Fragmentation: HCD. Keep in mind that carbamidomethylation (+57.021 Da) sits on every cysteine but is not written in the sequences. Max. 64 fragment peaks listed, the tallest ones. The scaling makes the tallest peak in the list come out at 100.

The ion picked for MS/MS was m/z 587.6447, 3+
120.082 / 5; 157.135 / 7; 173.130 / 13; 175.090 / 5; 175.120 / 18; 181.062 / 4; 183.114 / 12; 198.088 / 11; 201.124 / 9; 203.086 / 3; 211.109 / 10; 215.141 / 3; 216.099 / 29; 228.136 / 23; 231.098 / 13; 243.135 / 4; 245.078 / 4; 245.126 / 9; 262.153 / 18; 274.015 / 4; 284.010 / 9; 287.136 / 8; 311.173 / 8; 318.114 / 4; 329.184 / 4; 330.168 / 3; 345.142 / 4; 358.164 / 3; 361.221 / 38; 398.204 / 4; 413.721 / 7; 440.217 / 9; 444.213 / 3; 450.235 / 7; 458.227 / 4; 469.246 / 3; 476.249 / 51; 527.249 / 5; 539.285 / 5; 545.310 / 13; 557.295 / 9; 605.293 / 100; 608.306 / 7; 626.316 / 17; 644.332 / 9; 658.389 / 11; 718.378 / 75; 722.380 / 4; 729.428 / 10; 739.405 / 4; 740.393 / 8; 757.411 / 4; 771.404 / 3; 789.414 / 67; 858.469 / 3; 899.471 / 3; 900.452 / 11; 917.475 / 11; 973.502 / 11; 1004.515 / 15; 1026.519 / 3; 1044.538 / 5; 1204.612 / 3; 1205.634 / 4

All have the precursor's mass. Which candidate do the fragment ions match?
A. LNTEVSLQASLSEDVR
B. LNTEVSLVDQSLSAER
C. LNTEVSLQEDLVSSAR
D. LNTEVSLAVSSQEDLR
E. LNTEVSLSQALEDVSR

The peptide is LNTEVSLSQALEDVSR (E). Matched b and y ions by option: 11 for A, 9 for B, 9 for C, 9 for D and 15 for E.

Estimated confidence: high, 99%
Marked peaks:
- 173.130: internal SL-CO
- 175.120: y1
- 183.114: internal SL-H2O
- 198.088: internal NT-H2O
- 201.124: internal SL
- 211.109: b2-NH3
- 215.141: internal LE-CO
- 216.099: internal NT
- 228.136: b2
- 231.098: internal TE
- 243.135: internal LE
- 245.078: internal ED
- 245.126: y2-NH3
- 262.153: y2
- 287.136: internal SQA
- 311.173: b3-H2O
- 329.184: b3
- 330.168: internal TEV
- 345.142: internal NTE
- 358.164: internal LED
- 361.221: y3
- 440.217: b4-H2O
- 444.213: internal NTEV
- 450.235: y8-H2O++
- 458.227: b4
- 476.249: y4
- 539.285: b5-H2O
- 557.295: b5
- 605.293: y5
- 626.316: b6-H2O
- 644.332: b6
- 718.378: y6
- 739.405: b7-H2O
- 740.393: b7-NH3
- 757.411: b7
- 771.404: y7-H2O
- 789.414: y7
- 899.471: y8-H2O
- 900.452: y8-NH3
- 917.475: y8
- 1004.515: y9
- 1026.519: b10-NH3